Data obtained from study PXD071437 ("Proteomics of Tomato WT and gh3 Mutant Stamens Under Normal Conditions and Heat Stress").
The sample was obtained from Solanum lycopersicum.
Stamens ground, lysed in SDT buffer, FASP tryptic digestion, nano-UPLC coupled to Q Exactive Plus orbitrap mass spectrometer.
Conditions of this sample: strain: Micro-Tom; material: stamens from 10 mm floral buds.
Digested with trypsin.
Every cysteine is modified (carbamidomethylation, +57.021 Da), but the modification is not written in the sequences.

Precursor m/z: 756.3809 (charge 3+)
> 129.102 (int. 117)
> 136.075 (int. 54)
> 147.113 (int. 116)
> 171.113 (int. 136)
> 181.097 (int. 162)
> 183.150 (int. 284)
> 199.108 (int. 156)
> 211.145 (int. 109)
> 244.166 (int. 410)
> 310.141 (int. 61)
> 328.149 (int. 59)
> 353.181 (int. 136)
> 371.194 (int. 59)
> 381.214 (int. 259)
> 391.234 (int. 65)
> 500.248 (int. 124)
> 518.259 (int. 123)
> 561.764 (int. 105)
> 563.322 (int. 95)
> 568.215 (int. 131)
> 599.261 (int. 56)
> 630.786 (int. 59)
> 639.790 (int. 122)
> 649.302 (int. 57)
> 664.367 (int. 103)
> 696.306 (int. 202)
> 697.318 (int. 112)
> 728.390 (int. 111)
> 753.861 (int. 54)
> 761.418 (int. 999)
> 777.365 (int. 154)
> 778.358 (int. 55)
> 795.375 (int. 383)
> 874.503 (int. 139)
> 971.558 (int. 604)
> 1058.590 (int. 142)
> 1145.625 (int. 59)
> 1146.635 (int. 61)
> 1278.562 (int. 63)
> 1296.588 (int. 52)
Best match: SGDGNHKVPTESSPLPTATFPK (very strong, 99%)
Elemental formula: C99H155N27O34
Share of listed intensity explained: 90%
Organism: Solanum lycopersicum
Order not shown by the fragments: S1-H6, P9-E11, A18-T19
Ion assignments:
- y1 +K, 147.113
- y2 +P, 244.166
- y3 +F, 391.234
- y5 +AT, 563.322
- y6 +T, 664.367
- y7 +P, 761.418
- y7^2, 381.214
- y8 +L, 874.503
- y9 +P, 971.558
- y10 +S, 1058.590
- y11 +S, 1145.625
- b6, 568.215
- b7 +K, 696.306
- b8 +V, 795.375
- b11^2 +PTE, 561.764
- b13 +SS, 1296.588
- b14^2 +P, 697.318
- b15^2 +L, 753.861
- y1-H2O, 129.102
- b8-H2O, 777.365
- b13-H2O, 1278.562
- b13-H2O^2, 639.790
- internal-PT-CO, 171.113
- internal-PT-H2O, 181.097
- internal-PL-CO, 183.150
- internal-PT, 199.108
- internal-PL, 211.145
- internal-PTE-H2O, 310.141
- internal-PTE, 328.149
- internal-PTAT, 371.194
- internal-PTATF, 518.259
- y11 13C, 1146.635